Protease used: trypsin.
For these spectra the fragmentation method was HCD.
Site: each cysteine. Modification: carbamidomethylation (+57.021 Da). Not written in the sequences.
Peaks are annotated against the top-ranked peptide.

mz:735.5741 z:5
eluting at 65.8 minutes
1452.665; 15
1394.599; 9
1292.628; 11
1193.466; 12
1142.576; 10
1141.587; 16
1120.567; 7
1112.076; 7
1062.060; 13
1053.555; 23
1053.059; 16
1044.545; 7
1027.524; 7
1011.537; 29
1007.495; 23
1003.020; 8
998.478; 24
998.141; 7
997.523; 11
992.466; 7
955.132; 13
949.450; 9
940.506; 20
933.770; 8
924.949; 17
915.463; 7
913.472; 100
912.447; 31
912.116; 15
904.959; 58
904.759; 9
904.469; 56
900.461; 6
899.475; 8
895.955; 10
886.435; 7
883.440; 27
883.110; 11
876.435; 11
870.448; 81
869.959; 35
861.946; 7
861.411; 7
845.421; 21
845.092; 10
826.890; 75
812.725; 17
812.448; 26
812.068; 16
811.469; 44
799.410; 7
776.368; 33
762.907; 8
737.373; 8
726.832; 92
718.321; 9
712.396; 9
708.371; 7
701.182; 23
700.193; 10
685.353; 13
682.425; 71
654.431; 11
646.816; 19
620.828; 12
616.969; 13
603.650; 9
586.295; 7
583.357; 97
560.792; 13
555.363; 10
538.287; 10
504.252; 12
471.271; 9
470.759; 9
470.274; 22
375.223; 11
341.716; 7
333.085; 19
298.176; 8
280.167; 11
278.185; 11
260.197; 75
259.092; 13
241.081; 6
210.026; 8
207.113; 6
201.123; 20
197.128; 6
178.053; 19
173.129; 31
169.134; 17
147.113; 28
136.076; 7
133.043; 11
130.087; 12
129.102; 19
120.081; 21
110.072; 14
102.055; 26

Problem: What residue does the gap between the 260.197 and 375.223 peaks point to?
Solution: Taking the difference yields 115.026, in agreement with aspartate (D), residue mass 115.027.

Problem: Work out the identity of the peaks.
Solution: 147.113 = y1, 260.197 = y2, 375.223 = y3, 538.287 = y4, 685.353 = y5, 1007.495 = y8, 504.252 = y8^2+, 1120.567 = y9, 560.792 = y9^2+, 1292.628 = y11, 646.816 = y11^2+, 1452.665 = y12, 726.832 = y12^2+, 776.368 = y13^2+, 826.890 = y14^2+, 876.435 = y15^2+, 924.949 = y16^2+, 616.969 = y16^3+, 812.068 = y21^3+, 845.092 = y22^3+, 883.110 = y23^3+, 912.116 = y24^3+, 955.132 = y25^3+, 998.141 = y26^3+, 470.274 = b4, 583.357 = b5, 682.425 = b6, 341.716 = b6^2+, 811.469 = b7, 940.506 = b8, 470.759 = b8^2+, 1141.587 = b10, 620.828 = b11^2+, 762.907 = b13^2+, 812.448 = b14^2+, 869.959 = b15^2+, 913.472 = b16^2+, 1011.537 = b18^2+, 1062.060 = b19^2+, 708.371 = b19^3+, 129.102 = y1-H2O, 130.087 = y1-NH3, 718.321 = y12-NH3^2+, 904.469 = b16-H2O^2+, 904.959 = b16-NH3^2+, 1003.020 = b18-NH3^2+, 1053.059 = b19-H2O^2+, 1053.555 = b19-NH3^2+, 555.363 = a5, 654.431 = a6, 169.134 = int(PV-CO), 173.129 = int(VT-CO), 197.128 = int(PV), 201.123 = int(VT), 241.081 = int(EE-H2O), 259.092 = int(EE), 280.167 = int(PVT-H2O), 298.176 = int(PVT), 333.085 = int(CGD), 102.055 = immonium E, 110.072 = immonium H, 120.081 = immonium F, 133.043 = immonium C(cam), 136.076 = immonium Y, 845.421 = y22^3+ isotope, 883.440 = y23^3+ isotope, 912.447 = y24^3+ isotope

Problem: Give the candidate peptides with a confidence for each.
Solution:
1) AREILVEESNVQRVDSPVTVCGDIHGQFYDLK, very strong, 99%